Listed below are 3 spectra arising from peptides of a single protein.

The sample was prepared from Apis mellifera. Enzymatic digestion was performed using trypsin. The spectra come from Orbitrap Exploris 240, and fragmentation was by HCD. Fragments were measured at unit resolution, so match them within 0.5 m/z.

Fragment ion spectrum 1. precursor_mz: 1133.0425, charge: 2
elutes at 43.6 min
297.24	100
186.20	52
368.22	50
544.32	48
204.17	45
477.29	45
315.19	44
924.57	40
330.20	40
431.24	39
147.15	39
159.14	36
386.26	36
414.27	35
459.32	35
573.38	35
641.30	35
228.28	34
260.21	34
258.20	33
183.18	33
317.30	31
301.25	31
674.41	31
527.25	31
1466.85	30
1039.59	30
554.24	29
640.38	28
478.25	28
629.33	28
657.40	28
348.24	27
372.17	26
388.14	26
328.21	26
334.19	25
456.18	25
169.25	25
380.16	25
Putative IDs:
* EGQAWNIEANIDSYTNAAAVK [very high]
Interpreted peaks:
mz,ion
147.15,y1
169.25,b2-H2O
228.28,y2-H2O
297.24,b3-H2O
315.19,b3
317.30,y3
368.22,b4-H2O
386.26,b4
388.14,y4
459.32,y5
544.32,a5
554.24,b5-H2O
573.38,y6
657.40,y7-NH3
674.41,y7
924.57,y9
1039.59,y10
1466.85,y14

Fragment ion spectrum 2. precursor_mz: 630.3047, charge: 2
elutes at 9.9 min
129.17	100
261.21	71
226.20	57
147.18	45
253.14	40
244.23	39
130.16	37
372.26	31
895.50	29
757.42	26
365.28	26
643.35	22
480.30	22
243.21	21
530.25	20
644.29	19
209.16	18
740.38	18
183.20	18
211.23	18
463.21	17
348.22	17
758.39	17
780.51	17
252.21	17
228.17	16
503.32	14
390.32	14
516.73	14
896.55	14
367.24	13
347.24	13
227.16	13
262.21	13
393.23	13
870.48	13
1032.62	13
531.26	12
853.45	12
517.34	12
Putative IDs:
* LNHDYNLENK [very high]
Interpreted peaks:
mz,ion
129.17,y1-H2O
147.18,y1
211.23,b2-NH3
228.17,b2
243.21,y2-H2O
244.23,y2-NH3
261.21,y2
347.24,b3-H2O
348.22,b3-NH3
365.28,b3
372.26,y3-H2O
390.32,y3
463.21,b4-NH3
480.30,b4
503.32,y4
516.73,y8++
643.35,b5
740.38,b6-NH3
757.42,b6
780.51,y6
853.45,b7-NH3
870.48,b7
895.50,y7
896.55,y7 13C
1032.62,y8

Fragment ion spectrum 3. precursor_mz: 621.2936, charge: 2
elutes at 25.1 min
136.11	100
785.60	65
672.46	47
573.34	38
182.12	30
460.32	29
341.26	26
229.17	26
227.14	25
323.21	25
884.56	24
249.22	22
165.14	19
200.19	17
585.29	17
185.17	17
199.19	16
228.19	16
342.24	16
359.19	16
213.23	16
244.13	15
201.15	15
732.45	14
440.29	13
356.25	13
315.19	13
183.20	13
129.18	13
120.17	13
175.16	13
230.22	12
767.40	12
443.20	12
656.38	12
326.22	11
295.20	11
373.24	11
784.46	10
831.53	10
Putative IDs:
* NNINEAQYIY [very high]
Interpreted peaks:
mz,ion
136.11,immonium Y
182.12,y1
229.17,b2
295.20,y2
440.29,y3-H2O
585.29,b5
656.38,b6
767.40,b7-NH3
784.46,b7

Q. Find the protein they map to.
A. Hexamerin 70a (Hex70a, A0A8U0WQF3).

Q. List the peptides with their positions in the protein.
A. EGQAWNIEANIDSYTNAAAVK (60-80), NNINEAQYIY (133-142), LNHDYNLENK (210-219).

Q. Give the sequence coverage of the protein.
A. That is 41 of 684 residues, so 6%.